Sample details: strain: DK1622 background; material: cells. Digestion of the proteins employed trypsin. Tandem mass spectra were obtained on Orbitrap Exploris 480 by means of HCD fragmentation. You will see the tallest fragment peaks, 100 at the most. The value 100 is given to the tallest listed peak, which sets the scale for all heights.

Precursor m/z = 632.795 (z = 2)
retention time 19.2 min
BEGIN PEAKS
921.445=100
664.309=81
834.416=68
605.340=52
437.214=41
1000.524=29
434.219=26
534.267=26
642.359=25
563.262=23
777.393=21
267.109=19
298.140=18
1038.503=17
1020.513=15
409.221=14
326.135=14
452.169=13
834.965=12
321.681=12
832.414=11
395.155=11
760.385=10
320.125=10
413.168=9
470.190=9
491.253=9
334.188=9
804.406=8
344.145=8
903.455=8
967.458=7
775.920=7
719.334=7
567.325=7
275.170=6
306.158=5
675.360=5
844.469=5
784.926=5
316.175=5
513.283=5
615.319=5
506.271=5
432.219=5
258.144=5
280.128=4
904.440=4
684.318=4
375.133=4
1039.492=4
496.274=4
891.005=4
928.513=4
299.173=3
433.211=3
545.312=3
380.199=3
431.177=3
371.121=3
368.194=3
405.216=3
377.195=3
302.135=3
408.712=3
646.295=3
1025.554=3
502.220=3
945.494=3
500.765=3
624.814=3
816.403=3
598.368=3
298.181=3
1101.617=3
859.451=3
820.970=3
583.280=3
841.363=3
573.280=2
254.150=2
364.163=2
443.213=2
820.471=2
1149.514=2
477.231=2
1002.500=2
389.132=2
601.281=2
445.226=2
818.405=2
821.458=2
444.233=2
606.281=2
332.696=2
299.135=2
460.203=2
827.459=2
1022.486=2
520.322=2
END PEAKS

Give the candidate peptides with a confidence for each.
EDVSGLTEGAMR - very strong

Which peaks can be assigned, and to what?
258.144	internal SGL
302.135	internal DVS
306.158	y2
326.135	b3-H2O
344.145	b3
377.195	y3
380.199	y7-H2O++
413.168	b4-H2O
431.177	b4
434.219	y4
470.190	b5-H2O
563.262	y5
601.281	b6
646.295	y6-H2O
664.309	y6
684.318	b7-H2O
777.393	y7
816.403	y8-H2O
834.416	y8
921.445	y9
1002.500	y10-H2O
1020.513	y10

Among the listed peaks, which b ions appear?
b3, b4 and b6.

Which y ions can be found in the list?
y2, y3, y4, y5, y6, y7, y8, y9 and y10.

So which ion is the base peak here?
m/z 921.445 is assigned as y9, that is, the last 9 residues (SGLTEGAMR), charge 1+.

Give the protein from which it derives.
Polyketide synthase (MXAN_4527, Q1D3S8), residues 79 to 90.